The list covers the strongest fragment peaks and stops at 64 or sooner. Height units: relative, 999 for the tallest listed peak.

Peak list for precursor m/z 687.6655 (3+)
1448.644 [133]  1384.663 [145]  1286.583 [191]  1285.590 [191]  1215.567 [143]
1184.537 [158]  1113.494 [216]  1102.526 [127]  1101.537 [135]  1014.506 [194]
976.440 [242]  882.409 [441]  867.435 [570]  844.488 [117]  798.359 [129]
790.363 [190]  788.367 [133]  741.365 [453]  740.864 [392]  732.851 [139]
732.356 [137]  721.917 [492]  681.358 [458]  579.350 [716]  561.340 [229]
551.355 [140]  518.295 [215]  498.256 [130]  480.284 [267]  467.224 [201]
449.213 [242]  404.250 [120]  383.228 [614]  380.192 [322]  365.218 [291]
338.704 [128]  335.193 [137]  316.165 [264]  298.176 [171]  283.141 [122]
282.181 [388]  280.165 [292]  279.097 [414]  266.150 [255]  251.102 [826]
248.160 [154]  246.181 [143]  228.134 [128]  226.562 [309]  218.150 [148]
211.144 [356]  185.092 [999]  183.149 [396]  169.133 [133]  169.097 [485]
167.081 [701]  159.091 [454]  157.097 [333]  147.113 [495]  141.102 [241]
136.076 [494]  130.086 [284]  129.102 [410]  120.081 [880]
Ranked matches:
1. PSIPAFYTAHWYEYSTK	confident, 99%
Modifications: none
Mass error: +3.2 ppm
Matched intensity: 43%
Bonds covered: 13 of 16
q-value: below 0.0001
Protein match: ABC-type dipeptide transport system, periplasmic component (Ferpe_0409, H9UAK6)
Location: 521-537
Protein's organism: Fervidobacterium pennivorans
Observed mass: 2059.975 Da
Peak assignments: imm F 120.081, y1-H2O 129.102, y1-NH3 130.086, imm Y 136.076, y1 147.113, a2 157.097, imm W 159.091, b2-H2O 167.081, b2 185.092, y2 248.160, b3-H2O 280.165, internal-IPA 282.181, b3 298.176, internal-PAF 316.165, y3 335.193, y4 498.256, y6 790.363, y12++ 798.359, y14++ 882.409, y7 976.440, y8 1113.494, y9 1184.537, y10 1285.590, y10 isotope 1286.583, y11 1448.644

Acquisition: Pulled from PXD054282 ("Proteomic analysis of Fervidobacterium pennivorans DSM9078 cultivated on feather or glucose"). The biological source of the sample is Fervidobacterium pennivorans DSM 9078. Sample details: strain: DSM 9078; genome: CP003260. Enzyme: trypsin. Instrument used: Orbitrap Exploris 480.